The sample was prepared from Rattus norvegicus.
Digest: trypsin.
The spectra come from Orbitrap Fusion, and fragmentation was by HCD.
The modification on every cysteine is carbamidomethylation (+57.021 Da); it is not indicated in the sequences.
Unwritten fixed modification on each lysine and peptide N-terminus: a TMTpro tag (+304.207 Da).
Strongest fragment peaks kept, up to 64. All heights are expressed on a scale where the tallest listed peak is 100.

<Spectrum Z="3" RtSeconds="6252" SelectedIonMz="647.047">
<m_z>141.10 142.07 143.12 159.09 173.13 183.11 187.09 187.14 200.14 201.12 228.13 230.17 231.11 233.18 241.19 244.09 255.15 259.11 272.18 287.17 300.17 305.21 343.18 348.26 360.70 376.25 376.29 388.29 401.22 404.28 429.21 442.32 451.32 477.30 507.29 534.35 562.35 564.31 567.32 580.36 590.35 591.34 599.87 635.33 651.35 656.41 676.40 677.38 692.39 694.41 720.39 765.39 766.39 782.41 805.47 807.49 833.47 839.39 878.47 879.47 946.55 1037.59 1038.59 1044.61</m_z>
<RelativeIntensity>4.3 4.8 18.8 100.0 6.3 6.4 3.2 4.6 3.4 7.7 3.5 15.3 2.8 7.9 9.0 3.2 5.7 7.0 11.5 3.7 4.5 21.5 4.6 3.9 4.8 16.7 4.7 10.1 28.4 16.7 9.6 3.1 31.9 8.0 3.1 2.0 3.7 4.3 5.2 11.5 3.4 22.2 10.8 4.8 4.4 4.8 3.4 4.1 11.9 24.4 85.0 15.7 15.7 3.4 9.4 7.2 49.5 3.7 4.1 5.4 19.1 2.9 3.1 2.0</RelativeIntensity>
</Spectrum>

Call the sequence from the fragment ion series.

The precursor ion at m/z 647.047 carries charge 3+, so its neutral mass is 1938.119 Da.

y ladder from the C-terminus, baseline water + proton = 19.018:
y1 451.32: +432.30 = K(+304.21)
y2 580.36: +129.04 = E
y3 694.41: +114.05 = N
y4 807.49: +113.08 = L/I
Taking the last y ion from MH+ leaves 1131.64 = a stretch that the mass alone does not identify

b series, read from the N-terminus, starting from a proton (1.007):
b1 376.25: +375.24 = A with the terminal +304.21
b2 477.30: +101.05 = T
b3 591.34: +114.04 = N
b4 720.39: +129.05 = E
b5 833.47: +113.08 = L/I
b6 946.55: +113.08 = L/I

Joining the ladders at b 946.55 and y 807.49: 186.09 = W

With a calculated mass of 1938.107 Da, ATNELIWLNEK is the matched peptide. The steps do not tell L from I, so the letters chosen there are not shown by the ladders.

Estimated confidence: 99%
Assigned peaks: 159.09 [imm. W] | 228.13 [internal LN] | 244.09 [internal NE] | 272.18 [internal IW-CO] | 300.17 [internal IW] | 305.21 [intact tag] | 348.26 [a1] | 376.25 [b1] | 451.32 [y1] | 477.30 [b2] | 562.35 [y2-H2O] | 580.36 [y2] | 591.34 [b3] | 676.40 [y3-H2O] | 677.38 [y3-NH3] | 692.39 [a4] | 694.41 [y3] | 720.39 [b4] | 805.47 [a5] | 807.49 [y4] | 833.47 [b5] | 946.55 [b6]